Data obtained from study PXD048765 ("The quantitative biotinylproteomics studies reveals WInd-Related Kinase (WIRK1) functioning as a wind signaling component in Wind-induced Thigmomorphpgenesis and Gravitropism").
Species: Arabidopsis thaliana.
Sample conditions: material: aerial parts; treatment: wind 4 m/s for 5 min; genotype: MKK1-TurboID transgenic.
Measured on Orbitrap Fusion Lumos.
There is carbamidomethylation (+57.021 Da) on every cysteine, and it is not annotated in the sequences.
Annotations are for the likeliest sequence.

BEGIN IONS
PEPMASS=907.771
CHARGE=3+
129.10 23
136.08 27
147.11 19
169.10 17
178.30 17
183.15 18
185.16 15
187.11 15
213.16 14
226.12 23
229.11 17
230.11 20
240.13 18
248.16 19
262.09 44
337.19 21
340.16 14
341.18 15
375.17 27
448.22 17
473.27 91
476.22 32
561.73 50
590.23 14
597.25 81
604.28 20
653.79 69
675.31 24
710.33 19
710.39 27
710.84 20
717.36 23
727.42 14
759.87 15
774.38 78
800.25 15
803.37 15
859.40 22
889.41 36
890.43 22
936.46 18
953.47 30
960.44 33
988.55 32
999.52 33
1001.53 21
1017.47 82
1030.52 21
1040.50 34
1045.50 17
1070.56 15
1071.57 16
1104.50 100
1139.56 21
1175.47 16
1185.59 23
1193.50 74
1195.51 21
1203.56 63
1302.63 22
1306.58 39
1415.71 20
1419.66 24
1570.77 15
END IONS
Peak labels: y(1)-H2O (129.10); y(1) (147.11); internal VS-H2O (169.10); internal LV-CO (185.16); internal VS (187.11); internal LV (213.16); internal PQ (226.12); internal QT (230.11); y(2) (248.16); b(2) (262.09); b(3) (375.17); a(4) (448.22); y(4) (473.27); b(4) (476.22); b(6) (604.28); b(7) (675.31); y(7)-CH4SO (710.39); y(6) (717.36); y(7) (774.38); b(8) (803.37); y(8) (889.41); y(8) iso1 (890.43); y(10)-CH4SO (953.47); y(9) (960.44); y(10) (1017.47); y(11)-CH4SO (1040.50); y(11) (1104.50); y(12)-CH4SO (1139.56); b(12)-H2O (1175.47); b(12) (1193.50); y(12) (1203.56); y(13) (1302.63); b(13) (1306.58); y(14) (1415.71); b(14) (1419.66)
Suggested sequence: NM[Oxidation]ITGAAQM[Oxidation]DGAILVVSGADGPM[Oxidation]PQTK - firm, 99%
PTMs: oxidation on M2, oxidation on M9 and oxidation on M23
Formula: C112H189N31O41S3
Calculated mass: 2720.2819 Da
Bonds covered: 19 of 26
Organism: Arabidopsis thaliana
Neutral mass: 2720.291 Da